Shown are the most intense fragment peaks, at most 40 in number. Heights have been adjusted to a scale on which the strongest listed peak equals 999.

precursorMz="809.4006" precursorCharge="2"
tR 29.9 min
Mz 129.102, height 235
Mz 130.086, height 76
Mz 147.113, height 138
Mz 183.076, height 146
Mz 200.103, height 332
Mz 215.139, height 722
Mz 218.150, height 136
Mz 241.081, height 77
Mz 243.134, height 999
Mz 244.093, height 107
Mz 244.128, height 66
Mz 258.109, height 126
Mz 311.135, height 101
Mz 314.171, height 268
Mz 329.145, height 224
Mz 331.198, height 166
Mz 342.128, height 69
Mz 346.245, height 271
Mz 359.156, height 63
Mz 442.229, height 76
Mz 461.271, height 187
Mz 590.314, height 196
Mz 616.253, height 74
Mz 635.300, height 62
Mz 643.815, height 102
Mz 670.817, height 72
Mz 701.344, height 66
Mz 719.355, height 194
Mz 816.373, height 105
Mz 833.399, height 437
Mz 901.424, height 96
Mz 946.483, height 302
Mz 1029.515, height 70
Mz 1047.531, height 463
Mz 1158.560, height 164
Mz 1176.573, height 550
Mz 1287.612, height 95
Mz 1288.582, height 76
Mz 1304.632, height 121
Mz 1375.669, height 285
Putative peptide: LEAQETLNEEDKAK
P(correct): 99%
Calculated mass: 1616.7893 Da
Cleavages seen: 12 of 13
Source protein: Bromodomain adjacent to zinc finger domain protein 2A (BAZ2A, Q9UIF9)
Position in protein: 696-709
Organism: Homo sapiens
Residues whose order the peaks leave open: L1-E2
Fragment ions: 147.11 [y1], 218.15 [y2], 346.25 [y3], 461.27 [y4], 590.31 [y5], 719.36 [y6], 833.40 [y7], 946.48 [y8], 1047.53 [y9], 1176.57 [y10], 1304.63 [y11], 1375.67 [y12], 243.13 [b2], 314.17 [b3], 442.23 [b4], 129.10 [y1-H2O], 130.09 [y1-NH3], 701.34 [y6-H2O], 816.37 [y7-NH3], 1029.52 [y9-H2O], 1158.56 [y10-H2O], 1287.61 [y11-NH3], 643.82 [y11-H2O^2+], 215.14 [a2], 200.10 [AQ internal], 244.09 [NE internal], 244.13 [DK internal], 258.11 [QE internal], 311.14 [EAQ-H2O internal], 329.15 [EAQ internal], 359.16 [QET internal]

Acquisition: The sample was taken from Homo sapiens. Experimental condition: clinical group: histologically normal; time: adult; material: testis; extract: basic reversed-phase peptide fractionation; method: basic reversed-phase fractionation, LTQ Orbitrap Elite; fraction: 10. Protease for the digest: trypsin. The spectra were recorded with HCD fragmentation.